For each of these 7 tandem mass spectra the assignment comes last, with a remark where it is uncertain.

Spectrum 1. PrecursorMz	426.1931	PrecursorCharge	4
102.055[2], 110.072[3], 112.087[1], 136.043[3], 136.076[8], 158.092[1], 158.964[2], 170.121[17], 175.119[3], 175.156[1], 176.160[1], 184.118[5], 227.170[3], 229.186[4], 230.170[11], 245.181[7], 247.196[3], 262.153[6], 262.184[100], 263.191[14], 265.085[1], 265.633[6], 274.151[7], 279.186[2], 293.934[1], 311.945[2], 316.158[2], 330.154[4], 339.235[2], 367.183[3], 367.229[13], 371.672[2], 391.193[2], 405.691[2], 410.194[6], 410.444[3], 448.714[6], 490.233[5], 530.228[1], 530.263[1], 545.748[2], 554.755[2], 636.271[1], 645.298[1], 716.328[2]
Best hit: [TMT6plex]-HM[Dioxidation]EM[Oxidation]YADRESR
Probability: 0.90
Molecular formula: C65[13C]4H109N20[15N]O25S2; Calculated mass: 1700.7449 Da; Precursor error: -1.0 ppm; Matched intensity: 35%; Cleavages seen: 9 of 10; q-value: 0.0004; Protein: Acetyl-CoA carboxylase 1 (Acaca, Q5SWU9); Stretches of unproven order: A6-D7
Peak annotations: 102.055 = Imm-E | 110.072 = Imm-H | 112.087 = Imm-R-NH3 | 136.076 = Imm-Y | 158.092 = y1-NH3 | 175.119 = y1 | 184.118 = b1^2 | 230.170 = intact tag | 262.153 = y2 | 265.633 = b2^2 | 274.151 = y4^2 | 330.154 = b3^2 | 339.235 = a1 | 367.183 = y6^2 | 367.229 = b1 | 391.193 = y3 | 410.194 = p-CH4SO^4 | 410.444 = p-CH4SO^4 M+1 | 448.714 = y7^2 | 530.263 = b2 | 645.298 = y5-NH3 | 716.328 = y6-NH3

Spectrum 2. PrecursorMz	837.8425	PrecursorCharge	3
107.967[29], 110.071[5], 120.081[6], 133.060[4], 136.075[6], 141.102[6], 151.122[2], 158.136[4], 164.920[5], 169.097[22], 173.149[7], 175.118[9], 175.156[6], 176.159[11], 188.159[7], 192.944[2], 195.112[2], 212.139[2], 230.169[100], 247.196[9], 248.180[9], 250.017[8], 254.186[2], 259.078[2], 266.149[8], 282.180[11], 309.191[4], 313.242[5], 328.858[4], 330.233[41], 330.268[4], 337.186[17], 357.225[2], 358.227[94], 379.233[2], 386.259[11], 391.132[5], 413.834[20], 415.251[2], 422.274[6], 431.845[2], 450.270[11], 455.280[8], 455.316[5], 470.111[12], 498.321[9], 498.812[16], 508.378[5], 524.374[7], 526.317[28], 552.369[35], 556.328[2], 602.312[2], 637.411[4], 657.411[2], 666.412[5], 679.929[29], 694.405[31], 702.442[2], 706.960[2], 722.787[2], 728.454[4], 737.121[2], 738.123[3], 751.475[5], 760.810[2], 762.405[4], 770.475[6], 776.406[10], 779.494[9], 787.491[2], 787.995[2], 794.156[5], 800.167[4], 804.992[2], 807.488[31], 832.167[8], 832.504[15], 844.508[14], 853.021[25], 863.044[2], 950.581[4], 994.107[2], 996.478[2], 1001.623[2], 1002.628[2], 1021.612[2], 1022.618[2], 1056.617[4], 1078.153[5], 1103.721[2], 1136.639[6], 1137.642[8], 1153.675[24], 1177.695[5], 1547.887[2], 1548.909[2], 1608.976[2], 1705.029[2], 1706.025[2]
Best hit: [TMT6plex]-QPAPALPPK[TMT6plex]PPK[TMT6plex]PTTVAN
Probability: 0.99
Molecular formula: C108[13C]12H198N25[15N]3O29; Calculated mass: 2510.5193 Da; Precursor error: -5.4 ppm; Matched intensity: 62%; Cleavages seen: 9 of 17; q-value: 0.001; Protein: Phosphatidylinositol 3-kinase regulatory subunit alpha (Pik3r1, P26450); Specificity: one end was not made by the enzyme; Stretches of unproven order: P4-A5, P7-K9, P11-K12, P13-A17
Peak annotations: 133.060 = y1 | 230.169 = intact tag | 266.149 = PAP internal | 282.180 = PAL internal | 330.233 = a1 | 337.186 = PAPA internal | 358.227 = b1 | 379.233 = PALP internal | 450.270 = PAPAL internal | 455.280 = b2 | 498.321 = a3 | 526.317 = b3 | 552.369 = PPK[TMT6plex] internal | 602.312 = y6 | 657.411 = K[TMT6plex]PTT internal | 666.412 = a5 | 679.929 = b9^2 | 694.405 = b5 | 728.454 = b10^2 | 779.494 = a6 | 807.488 = b6 | 832.167 = p-NH3^3 | 832.504 = p-NH3^3 M+1 | 844.508 = y12-NH3^2 | 853.021 = y12^2 | 1056.617 = y8 | 1136.639 = y9-NH3 | 1137.642 = y9-NH3 M+1 | 1153.675 = y9 | 1705.029 = y12 | 1706.025 = y12 M+1

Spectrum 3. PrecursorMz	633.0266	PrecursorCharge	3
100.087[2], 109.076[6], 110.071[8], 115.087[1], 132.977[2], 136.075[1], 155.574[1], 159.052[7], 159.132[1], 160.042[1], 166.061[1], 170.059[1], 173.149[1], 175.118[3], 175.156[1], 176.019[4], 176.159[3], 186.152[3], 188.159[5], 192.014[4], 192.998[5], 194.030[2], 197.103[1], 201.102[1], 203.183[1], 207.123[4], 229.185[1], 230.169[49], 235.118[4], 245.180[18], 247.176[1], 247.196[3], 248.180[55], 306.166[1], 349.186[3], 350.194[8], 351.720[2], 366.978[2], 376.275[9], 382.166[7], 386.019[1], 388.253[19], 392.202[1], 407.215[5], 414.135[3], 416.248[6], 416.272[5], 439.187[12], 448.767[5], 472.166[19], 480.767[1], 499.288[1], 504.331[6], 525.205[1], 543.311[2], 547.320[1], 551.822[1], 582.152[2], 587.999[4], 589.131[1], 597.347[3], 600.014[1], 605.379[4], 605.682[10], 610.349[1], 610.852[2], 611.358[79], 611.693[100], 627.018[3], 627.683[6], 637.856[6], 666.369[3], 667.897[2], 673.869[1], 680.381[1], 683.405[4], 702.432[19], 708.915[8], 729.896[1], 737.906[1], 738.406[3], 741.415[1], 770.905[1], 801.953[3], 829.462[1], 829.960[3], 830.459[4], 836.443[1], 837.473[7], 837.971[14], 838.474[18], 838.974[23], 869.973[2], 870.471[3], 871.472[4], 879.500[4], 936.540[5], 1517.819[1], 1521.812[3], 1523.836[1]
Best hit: [TMT6plex]-WM[Oxidation]LAGRPHPTQK[TMT6plex] at M+1
Probability: 0.80
Runners-up: none of these (prob. 0.20)
Peak annotations: 110.071 = Imm-H | 230.169 = intact tag | 351.720 = y4^2 | 376.275 = y1 | 388.253 = a1 | 416.248 = b1 | 480.767 = b6^2 | 499.288 = b2-CH4SO | 504.331 = y2 | 605.379 = y3 | 610.852 = y9^2 | 611.358 = p-CH4SO^3 | 611.693 = p-CH4SO^3 M+1 | 627.018 = p-NH3^3 | 683.405 = b4-CH4SO | 702.432 = y4 | 936.540 = y6

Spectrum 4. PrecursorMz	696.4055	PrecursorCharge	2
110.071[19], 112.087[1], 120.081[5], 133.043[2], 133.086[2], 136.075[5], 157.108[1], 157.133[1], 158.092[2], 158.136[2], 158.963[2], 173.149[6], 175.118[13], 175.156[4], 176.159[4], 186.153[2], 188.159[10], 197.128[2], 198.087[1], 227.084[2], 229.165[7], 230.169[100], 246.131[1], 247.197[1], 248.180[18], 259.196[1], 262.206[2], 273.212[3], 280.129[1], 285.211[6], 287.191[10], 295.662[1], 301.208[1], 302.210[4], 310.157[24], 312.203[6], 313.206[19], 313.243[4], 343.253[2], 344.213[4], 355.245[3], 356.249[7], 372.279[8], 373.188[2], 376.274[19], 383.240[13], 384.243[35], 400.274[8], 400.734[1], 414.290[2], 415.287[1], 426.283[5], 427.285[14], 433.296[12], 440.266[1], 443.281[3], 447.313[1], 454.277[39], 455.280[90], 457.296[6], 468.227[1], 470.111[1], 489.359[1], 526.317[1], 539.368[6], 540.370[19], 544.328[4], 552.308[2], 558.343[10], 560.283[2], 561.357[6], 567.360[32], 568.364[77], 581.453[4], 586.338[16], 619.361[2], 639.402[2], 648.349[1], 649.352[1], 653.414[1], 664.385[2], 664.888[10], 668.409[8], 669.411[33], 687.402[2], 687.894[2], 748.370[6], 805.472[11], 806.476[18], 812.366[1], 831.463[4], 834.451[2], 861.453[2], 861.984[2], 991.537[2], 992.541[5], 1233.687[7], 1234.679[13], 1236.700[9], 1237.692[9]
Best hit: [TMT6plex]-GIGEPFQGK[TMT6plex] at M+1
Probability: 0.90
Molecular formula: C58[13C]8H105N13[15N]2O17; Calculated mass: 1389.8022 Da; Matched intensity: 27%; Cleavages seen: 7 of 8; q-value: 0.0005; Protein: Targeting protein for Xklp2 (Tpx2, A2APB8); Stretches of unproven order: P5-F6
Peak annotations: 120.081 = Imm-F | 230.169 = intact tag | 259.196 = a1 | 287.191 = b1 | 372.279 = a2 | 376.274 = y1 | 400.274 = b2 | 415.287 = y2-H2O | 433.296 = y2 | 457.296 = b3 | 544.328 = y3-NH3 | 558.343 = a4 | 561.357 = y3 | 586.338 = b4 | 805.472 = y5 | 806.476 = y5 M+1 | 991.537 = y7 | 992.541 = y7 M+1

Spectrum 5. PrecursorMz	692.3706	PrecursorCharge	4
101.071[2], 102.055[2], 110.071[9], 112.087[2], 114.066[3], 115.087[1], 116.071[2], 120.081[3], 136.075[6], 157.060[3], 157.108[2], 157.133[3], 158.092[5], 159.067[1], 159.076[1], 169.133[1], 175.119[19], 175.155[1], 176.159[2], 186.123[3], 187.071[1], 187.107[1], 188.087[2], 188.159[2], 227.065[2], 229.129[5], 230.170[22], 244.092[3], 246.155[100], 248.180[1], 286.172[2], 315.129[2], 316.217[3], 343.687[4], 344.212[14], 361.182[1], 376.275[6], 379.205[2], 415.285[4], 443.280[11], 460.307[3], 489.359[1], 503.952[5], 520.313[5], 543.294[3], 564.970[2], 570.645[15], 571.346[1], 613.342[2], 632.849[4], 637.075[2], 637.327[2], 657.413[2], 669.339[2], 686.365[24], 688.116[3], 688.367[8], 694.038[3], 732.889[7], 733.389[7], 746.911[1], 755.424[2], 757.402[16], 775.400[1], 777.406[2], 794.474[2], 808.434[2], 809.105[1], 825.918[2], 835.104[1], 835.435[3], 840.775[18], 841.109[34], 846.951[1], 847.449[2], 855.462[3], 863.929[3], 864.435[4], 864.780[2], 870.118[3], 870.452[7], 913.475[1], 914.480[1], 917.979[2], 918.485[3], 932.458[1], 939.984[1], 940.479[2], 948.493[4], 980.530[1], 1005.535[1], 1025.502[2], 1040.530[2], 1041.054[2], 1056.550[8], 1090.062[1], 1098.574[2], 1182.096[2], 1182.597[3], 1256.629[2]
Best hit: [TMT6plex]-NVQDAIADAEQRGEHALK[TMT6plex]DAR at M+1
Probability: 0.99
Molecular formula: C110[13C]8H195N35[15N]2O39; Calculated mass: 2764.4622 Da; Matched intensity: 72%; Cleavages seen: 13 of 20; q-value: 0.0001; Protein: Keratin, type II cytoskeletal 2 epidermal (KRT2, P35908); Stretches of unproven order: Q3-D4, A7-D8, A9-E10, Q11-R12, G13-E14, A16-K18
Peak annotations: 101.071 = Imm-Q | 102.055 = Imm-E | 110.071 = Imm-H | 112.087 = Imm-R-NH3 | 157.108 = y1-H2O | 158.092 = y1-NH3 | 159.076 = DA-CO internal | 175.119 = y1 | 187.071 = DA internal | 229.129 = y2-NH3 | 230.170 = intact tag | 244.092 = QD internal | 246.155 = y2 | 315.129 = QDA internal | 316.217 = a1 | 344.212 = b1 | 361.182 = y3 | 415.285 = a2 | 443.280 = b2 | 503.952 = y11^3 | 520.313 = y7^2 | 570.645 = y13^3 | 613.342 = y9^2 | 657.413 = ALK[TMT6plex]D internal | 669.339 = b4-NH3 | 686.365 = b4 | 694.038 = y17^3 | 746.911 = y11-NH3^2 | 755.424 = y11^2 | 757.402 = b5 | 840.775 = b19^3 | 841.109 = b19^3 M+1 | 846.951 = y13-NH3^2 | 847.449 = y13-NH3^2 M+1 | 855.462 = y13^2 | 863.929 = b14^2 | 864.435 = b14^2 M+1 | 932.458 = b15^2 | 939.984 = y15-NH3^2 | 940.479 = y15-NH3^2 M+1 | 948.493 = y15^2 | 1056.550 = b8 | 1256.629 = b10

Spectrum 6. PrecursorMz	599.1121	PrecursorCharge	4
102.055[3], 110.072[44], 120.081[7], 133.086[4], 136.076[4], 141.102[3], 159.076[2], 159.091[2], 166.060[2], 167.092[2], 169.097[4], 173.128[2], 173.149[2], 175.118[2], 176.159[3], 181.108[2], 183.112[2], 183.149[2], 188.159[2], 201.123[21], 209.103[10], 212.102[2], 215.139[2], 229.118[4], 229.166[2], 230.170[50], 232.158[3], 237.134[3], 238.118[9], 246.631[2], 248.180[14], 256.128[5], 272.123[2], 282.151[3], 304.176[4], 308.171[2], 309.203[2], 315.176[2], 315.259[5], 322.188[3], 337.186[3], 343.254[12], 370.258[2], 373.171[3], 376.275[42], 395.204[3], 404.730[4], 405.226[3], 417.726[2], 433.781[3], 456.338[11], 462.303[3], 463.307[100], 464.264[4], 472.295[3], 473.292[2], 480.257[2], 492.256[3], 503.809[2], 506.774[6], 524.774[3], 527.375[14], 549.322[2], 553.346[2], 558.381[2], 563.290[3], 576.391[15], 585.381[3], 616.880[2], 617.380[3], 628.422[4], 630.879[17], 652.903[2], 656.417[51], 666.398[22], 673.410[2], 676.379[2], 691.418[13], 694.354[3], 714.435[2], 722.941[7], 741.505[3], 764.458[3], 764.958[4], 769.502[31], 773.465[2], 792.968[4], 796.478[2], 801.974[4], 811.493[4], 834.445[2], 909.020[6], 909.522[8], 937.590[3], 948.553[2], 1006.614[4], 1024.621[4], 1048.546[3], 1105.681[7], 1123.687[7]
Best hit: [TMT6plex]-LLAELPASVHALTGVDLSK[TMT6plex] at M+1
Probability: 0.99
Molecular formula: C103[13C]8H188N24[15N]2O31; Calculated mass: 2391.4143 Da; Matched intensity: 82%; Cleavages seen: 17 of 18; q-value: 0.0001; Protein: Flotillin-2 (Flot2, Q60634); Stretches of unproven order: P6-A7
Peak annotations: 102.055 = Imm-E | 110.072 = Imm-H | 141.102 = PA-CO internal | 159.076 = AS internal | 169.097 = PA internal | 173.128 = LS-CO internal | 181.108 = HA-CO internal | 183.112 = LS-H2O internal | 201.123 = LS internal | 209.103 = HA internal | 215.139 = LT internal | 229.118 = DL internal | 230.170 = intact tag | 232.158 = y2^2 | 237.134 = VH internal | 238.118 = PAS-H2O internal | 256.128 = PAS internal | 272.123 = GVD internal | 308.171 = VHA internal | 315.259 = a1 | 322.188 = HAL internal | 343.254 = b1 | 373.171 = TGVD internal | 376.275 = y1 | 395.204 = ASVH internal | 456.338 = b2 | 463.307 = y2 | 492.256 = PASVH internal | 527.375 = b3 | 558.381 = y3-H2O | 563.290 = PASVHA internal | 576.391 = y3 | 628.422 = a4 | 630.879 = b10^2 | 656.417 = b4 | 666.398 = b11^2 | 673.410 = y4-H2O | 691.418 = y4 | 722.941 = b12^2 | 741.505 = a5 | 764.458 = b13-H2O^2 | 764.958 = b13-H2O^2 M+1 | 769.502 = b5 | 773.465 = b13^2 | 792.968 = b14-H2O^2 | 801.974 = b14^2 | 909.020 = b16^2 | 909.522 = b16^2 M+1 | 937.590 = b7 | 948.553 = y7 | 1006.614 = b8-H2O | 1024.621 = b8 | 1105.681 = b9-H2O | 1123.687 = b9

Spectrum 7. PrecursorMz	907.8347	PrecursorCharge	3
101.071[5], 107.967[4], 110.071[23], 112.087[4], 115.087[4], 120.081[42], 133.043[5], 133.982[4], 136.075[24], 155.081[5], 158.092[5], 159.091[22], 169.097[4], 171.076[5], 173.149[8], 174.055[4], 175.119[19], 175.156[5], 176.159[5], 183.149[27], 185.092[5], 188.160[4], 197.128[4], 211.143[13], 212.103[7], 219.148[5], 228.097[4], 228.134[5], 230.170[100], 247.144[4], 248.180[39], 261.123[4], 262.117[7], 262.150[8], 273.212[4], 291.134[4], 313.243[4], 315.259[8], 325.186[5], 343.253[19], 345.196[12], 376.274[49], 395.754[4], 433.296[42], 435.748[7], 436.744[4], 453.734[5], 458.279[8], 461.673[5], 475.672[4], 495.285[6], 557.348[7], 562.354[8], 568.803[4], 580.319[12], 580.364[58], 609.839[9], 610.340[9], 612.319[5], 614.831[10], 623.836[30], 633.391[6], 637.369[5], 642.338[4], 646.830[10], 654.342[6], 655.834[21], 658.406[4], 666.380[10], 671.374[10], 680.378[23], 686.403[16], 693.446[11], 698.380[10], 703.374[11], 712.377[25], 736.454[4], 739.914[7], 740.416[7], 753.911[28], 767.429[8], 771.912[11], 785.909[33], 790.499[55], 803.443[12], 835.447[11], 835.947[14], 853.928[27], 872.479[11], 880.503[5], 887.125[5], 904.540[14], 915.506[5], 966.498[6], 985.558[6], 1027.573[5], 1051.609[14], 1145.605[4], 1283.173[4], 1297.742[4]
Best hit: [TMT6plex]-DK[TMT6plex]ETGM[Oxidation]SSLFVFNPIFGK[TMT6plex] at M+1
Probability: 0.99
Molecular formula: C117[13C]12H201N24[15N]3O34S; Calculated mass: 2719.4864 Da; Matched intensity: 45%; Cleavages seen: 14 of 17; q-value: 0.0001; Protein: ER membrane protein complex subunit 1 (Emc1, Q8C7X2); Stretches of unproven order: K2-G5
Peak annotations: 120.081 = Imm-F | 230.170 = intact tag | 325.186 = NPI internal | 345.196 = b1 | 376.274 = y1 | 395.754 = y5^2 | 433.296 = y2 | 495.285 = b5^2 | 562.354 = y3-H2O | 568.803 = b6^2 | 580.364 = y3 | 612.319 = b7^2 | 646.830 = b8-H2O^2 | 655.834 = b8^2 | 693.446 = y4 | 703.374 = b9-H2O^2 | 712.377 = b9^2 | 785.909 = b10^2 | 790.499 = y5 | 835.447 = b11^2 | 835.947 = b11^2 M+1 | 904.540 = y6 | 1051.609 = y7 | 1297.742 = y9

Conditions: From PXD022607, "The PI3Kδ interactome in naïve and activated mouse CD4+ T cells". Sample origin: Mus musculus. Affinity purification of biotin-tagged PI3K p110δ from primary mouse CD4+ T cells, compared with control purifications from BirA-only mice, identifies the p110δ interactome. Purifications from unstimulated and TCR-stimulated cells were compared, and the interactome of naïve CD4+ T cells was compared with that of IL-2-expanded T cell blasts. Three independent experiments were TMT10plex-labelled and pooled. The sample: material: CD4+ T cell blasts; extract: streptavidin affinity purification; mixed: p110δ-AviTag vs control pull-down, unstimulated vs TCR-stimulated. The proteins had been digested by trypsin. Tandem mass spectra were obtained on Q Exactive Plus by means of HCD fragmentation.